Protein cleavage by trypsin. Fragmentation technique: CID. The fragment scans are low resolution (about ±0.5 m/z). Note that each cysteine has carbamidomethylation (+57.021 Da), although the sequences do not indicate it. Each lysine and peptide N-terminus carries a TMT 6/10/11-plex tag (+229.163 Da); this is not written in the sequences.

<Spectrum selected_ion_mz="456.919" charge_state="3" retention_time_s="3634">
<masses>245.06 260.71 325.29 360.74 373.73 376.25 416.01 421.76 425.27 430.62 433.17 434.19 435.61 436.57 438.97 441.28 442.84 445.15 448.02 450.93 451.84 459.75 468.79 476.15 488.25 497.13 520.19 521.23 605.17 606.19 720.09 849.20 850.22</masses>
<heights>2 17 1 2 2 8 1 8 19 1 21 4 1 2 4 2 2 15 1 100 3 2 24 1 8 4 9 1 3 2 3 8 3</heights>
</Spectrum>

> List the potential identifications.
1) VFEDESGK | 99%

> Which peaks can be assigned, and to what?
260.71: y3++, 376.25: y1, 425.27: b5++, 433.17: y2, 434.19: y2 isotope, 450.93: p-H2O+++, 468.79: b6++, 488.25: b7-H2O++, 497.13: b7++, 520.19: y3, 521.23: y3 isotope, 605.17: b3, 720.09: b4, 849.20: b5, 850.22: b5 isotope